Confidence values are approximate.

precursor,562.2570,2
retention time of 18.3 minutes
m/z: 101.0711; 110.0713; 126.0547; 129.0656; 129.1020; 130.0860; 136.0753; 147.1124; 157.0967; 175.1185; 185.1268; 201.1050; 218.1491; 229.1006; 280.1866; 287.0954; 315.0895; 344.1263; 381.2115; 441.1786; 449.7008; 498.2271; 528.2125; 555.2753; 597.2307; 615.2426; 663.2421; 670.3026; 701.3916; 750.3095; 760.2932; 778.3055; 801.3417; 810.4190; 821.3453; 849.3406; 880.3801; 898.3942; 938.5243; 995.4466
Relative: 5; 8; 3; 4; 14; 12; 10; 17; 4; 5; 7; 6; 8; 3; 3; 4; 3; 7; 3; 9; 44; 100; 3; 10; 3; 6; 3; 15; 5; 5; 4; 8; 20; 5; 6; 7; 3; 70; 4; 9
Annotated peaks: 147.1124: y1 +K, 218.1491: y2 +A, 381.2115: y3 +Y, 555.2753: y5 +SS, 670.3026: y6 +D, 801.3417: y7 +M, 898.3942: y8 +P, 449.7008: y8++, 995.4466: y9 +P, 498.2271: y9++, 129.0656: b2 +GA, 129.1020: y1-H2O, 130.0860: y1-NH3, 880.3801: y8-H2O, 101.0711: a2, 201.1050: int. PM-CO, 229.1006: int. PM, 344.1263: int. PMD, 441.1786: int. PPMD, 528.2125: int. PPMDS, 615.2426: int. PPMDSS, 136.0753: Imm-Y
Best candidate: GAPPMDSSYAK
P(correct): 0.99
Calculated monoisotopic mass: 1122.5016 Da
Matched intensity: 81%
Measured neutral mass: 1122.499 Da
Stretches of unproven order: G1-A2

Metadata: Source species: Homo sapiens. Experimental condition: strain: HEK293; material: cells; extract: total proteome; method: SILAC labelling; fraction: 12. Proteins were cut into peptides with trypsin. The fragmentation method was HCD.